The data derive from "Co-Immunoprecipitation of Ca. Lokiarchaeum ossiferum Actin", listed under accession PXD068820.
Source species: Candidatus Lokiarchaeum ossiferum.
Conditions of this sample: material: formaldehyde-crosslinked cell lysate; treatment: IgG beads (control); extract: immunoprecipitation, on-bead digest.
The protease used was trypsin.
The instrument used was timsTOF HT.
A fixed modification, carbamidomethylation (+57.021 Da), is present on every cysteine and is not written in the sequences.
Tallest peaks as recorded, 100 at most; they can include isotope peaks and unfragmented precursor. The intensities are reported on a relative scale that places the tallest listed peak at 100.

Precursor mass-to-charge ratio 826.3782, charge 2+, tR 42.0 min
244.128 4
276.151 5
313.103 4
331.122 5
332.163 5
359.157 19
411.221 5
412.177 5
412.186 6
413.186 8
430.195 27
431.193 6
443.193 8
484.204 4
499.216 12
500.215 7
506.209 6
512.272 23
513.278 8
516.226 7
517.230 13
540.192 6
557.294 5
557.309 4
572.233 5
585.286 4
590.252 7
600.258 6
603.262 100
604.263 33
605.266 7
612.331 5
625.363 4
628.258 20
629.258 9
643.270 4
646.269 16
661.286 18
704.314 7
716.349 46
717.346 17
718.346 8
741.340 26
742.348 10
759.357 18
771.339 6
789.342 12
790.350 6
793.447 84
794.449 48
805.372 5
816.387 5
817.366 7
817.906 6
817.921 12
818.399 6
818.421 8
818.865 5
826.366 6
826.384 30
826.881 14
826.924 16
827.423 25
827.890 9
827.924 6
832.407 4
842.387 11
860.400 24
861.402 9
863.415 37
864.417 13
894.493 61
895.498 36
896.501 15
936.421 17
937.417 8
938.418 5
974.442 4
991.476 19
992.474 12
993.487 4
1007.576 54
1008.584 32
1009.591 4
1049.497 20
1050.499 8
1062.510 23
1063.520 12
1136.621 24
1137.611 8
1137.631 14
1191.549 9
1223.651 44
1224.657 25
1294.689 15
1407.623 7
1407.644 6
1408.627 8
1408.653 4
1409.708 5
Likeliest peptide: MLSEEAQFLPDDEK
Match confidence: 99%
Alternative assignments: nothing close
Modifications: none | Mass error: -1.7 ppm | Explained intensity: 37% | Source protein: Crotonobetainyl-CoA reductase (NEF87_001191, A0ABY6HN16) | Position in protein: 470-483 | Precursor neutral mass: 1650.742 Da | Order taken from the database: M1-L2, E13-K14
What each peak is:
276.151,y2
332.163,b3
443.193,b4-H2O
506.209,y4
572.233,b5-H2O
590.252,b5
603.262,y5
604.263,y5 iso1
605.266,y5 iso2
643.270,b6-H2O
661.286,b6
704.314,y12++
716.349,y6
717.346,y6 iso1
718.346,y6 iso2
771.339,b7-H2O
789.342,b7
790.350,b7 iso1
817.366,parent-H2O++
826.384,parent++
826.881,parent++ iso1
863.415,y7
864.417,y7 iso1
936.421,b8
937.417,b8 iso1
938.418,b8 iso2
974.442,y8-NH3
991.476,y8
992.474,y8 iso1
1049.497,b9
1050.499,b9 iso1
1062.510,y9
1063.520,y9 iso1
1191.549,y10
1407.623,y12
1408.627,y12 iso1